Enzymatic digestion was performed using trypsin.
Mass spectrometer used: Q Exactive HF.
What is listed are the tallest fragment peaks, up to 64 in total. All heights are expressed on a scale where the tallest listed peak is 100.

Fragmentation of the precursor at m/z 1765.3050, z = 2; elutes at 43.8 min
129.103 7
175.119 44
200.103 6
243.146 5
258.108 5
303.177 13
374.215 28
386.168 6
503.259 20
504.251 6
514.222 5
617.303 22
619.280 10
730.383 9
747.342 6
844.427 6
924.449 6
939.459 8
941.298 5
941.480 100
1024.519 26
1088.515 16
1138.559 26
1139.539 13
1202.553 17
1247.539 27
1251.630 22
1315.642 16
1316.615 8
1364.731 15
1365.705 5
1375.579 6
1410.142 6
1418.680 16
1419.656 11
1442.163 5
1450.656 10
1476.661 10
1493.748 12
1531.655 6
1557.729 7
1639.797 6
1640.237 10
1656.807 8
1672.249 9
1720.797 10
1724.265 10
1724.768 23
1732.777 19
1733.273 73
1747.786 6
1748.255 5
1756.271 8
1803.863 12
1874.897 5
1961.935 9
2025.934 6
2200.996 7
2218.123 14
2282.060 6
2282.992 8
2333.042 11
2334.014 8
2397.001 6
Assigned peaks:
941.480: y8
175.119: y1
374.215: y3
1247.539: b11
1138.559: y10-CH4SO
1024.519: y9-CH4SO
617.303: y5
503.259: y4
1202.553: y10
1088.515: y9
1315.642: y11
1364.731: y12-CH4SO
303.177: y2
1720.797: y29-NH3 2+
730.383: y6
1756.271: precursor-NH3 2+
2282.060: y19
924.449: y8-NH3
2025.934: y17
200.103: internal AQ
386.168: b4
844.427: y7
1375.579: b12
258.108: b3
514.222: b5
1442.163: y24-H2O 2+
Sequence: ADAQQNNFN[+0.9840]KDQQSAFYEILNM[+15.9949]PNLNEAQR picked at isotope +1
Posterior probability: 35%
Other contenders: ADAQQN[+0.9840]NFNKDQQSAFYEILNM[+15.9949]PNLNEAQR picked at isotope +1 30%; ADAQQNN[+0.9840]FNKDQQSAFYEILNM[+15.9949]PNLNEAQR picked at isotope +1 25%
Precursor neutral mass: 3528.595 Da (M+1 peak)